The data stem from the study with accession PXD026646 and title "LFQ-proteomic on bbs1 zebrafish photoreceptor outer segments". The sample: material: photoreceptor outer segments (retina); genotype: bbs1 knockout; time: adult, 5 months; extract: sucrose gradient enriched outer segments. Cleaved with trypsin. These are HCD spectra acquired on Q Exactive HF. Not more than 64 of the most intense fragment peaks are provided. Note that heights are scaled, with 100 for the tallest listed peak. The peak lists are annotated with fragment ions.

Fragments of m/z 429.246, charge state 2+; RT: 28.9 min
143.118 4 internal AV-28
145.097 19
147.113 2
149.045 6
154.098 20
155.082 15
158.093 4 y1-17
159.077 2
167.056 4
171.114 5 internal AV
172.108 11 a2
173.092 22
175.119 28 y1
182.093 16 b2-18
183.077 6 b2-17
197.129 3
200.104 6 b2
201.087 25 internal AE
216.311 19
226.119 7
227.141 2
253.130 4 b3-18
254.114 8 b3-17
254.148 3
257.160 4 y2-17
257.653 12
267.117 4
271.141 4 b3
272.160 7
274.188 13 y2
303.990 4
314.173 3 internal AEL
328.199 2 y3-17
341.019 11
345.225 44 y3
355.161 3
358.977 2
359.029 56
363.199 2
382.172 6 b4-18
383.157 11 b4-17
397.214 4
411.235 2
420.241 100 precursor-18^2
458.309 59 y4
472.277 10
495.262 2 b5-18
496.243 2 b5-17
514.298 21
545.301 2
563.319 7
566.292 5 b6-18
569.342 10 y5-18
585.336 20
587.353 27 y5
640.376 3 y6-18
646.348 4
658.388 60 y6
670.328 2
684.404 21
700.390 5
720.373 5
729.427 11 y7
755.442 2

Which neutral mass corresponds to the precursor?
By the relation M = (m/z − 1.00728) × 2, M is 856.477 Da.

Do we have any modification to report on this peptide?
No, nothing to report.

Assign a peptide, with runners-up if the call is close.
* QAAELAVR (confidence 99%)
Probable second peptide in the scan: TAVAPIER, 2+, precursor 428.75. Ions: 173.092 is b2, 272.160 is b3, 514.298 is y4, 585.336 is y5, 684.404 is y6, 755.442 is y7